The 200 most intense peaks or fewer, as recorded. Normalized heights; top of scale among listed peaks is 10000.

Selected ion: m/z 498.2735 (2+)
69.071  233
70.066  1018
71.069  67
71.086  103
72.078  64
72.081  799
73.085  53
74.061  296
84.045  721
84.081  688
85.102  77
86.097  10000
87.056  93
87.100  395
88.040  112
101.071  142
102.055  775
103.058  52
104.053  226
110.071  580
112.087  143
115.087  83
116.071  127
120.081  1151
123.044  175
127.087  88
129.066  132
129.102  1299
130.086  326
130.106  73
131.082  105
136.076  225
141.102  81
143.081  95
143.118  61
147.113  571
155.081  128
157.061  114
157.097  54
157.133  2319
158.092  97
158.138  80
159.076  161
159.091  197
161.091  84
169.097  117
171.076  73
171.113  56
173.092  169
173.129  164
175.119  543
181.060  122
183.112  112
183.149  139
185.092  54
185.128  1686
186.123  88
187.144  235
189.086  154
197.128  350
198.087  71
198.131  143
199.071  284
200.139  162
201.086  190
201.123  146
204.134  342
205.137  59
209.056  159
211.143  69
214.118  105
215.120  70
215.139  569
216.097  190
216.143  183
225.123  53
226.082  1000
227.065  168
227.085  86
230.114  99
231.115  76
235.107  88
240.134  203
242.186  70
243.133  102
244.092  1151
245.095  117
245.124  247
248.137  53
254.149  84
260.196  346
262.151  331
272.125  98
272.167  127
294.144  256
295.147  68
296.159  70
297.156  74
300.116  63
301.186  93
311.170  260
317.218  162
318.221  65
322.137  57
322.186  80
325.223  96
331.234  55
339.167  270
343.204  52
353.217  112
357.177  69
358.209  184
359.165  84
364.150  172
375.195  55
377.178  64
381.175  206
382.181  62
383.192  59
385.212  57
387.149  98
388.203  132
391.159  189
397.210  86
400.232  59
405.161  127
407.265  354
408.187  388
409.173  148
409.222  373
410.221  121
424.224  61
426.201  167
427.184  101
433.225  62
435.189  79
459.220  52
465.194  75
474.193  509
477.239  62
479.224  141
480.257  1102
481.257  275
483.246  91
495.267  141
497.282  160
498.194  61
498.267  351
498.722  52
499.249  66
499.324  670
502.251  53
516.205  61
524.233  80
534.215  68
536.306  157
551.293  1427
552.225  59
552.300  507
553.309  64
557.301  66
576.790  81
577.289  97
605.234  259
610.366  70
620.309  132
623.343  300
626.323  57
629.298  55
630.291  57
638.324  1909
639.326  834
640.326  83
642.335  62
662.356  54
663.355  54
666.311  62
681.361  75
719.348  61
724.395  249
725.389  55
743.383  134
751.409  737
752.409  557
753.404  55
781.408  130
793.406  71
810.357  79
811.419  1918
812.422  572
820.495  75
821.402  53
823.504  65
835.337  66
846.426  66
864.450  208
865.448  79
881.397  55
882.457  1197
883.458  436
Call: IASTSEFLK (0.99)
Calculated monoisotopic mass: 994.5335 Da
Intensity explained: 46%
Cleavages seen: 7 of 8
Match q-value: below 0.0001
Stretches of unproven order: S3-T4
Annotation: 147.113: y1; 260.196: y2; 407.265: y3; 536.306: y4; 623.343: y5; 811.419: y7; 882.457: y8; 185.128: b2; 129.102: y1-H2O; 130.086: y1-NH3; 242.186: y2-H2O; 793.406: y7-H2O; 397.210: y7-H2O(2+); 864.450: y8-H2O; 254.149: b3-H2O; 157.133: a2; 131.082: internal-AS-CO; 159.076: internal-AS; 161.091: internal-ST-CO; 171.076: internal-ST-H2O; 189.086: internal-ST; 364.150: internal-SEF; 405.161: internal-STSE; 465.194: internal-TSEF; 74.061: imm T; 84.045: imm E-H2O; 84.081: imm K-NH3; 86.097: imm L/I; 102.055: imm E; 120.081: imm F; 87.100: imm L/I M+1; 103.058: imm E M+1; 130.106: y1-H2O M+1; 158.138: a2 M+1; 812.422: y7 M+1; 883.458: y8 M+1
Likely co-fragmented peptide: ENLSAAFSR (2+), giving 175.119: y1; 244.092: b2; 262.151: y2; 357.177: b3; 409.222: y3; 480.257: y4; 551.293: y5; 638.324: y6; 751.409: y7; 865.448: y8

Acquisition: Organisms in this study: Homo sapiens and Mus musculus. The digesting enzyme was trypsin. Mass spectrometer: Q Exactive.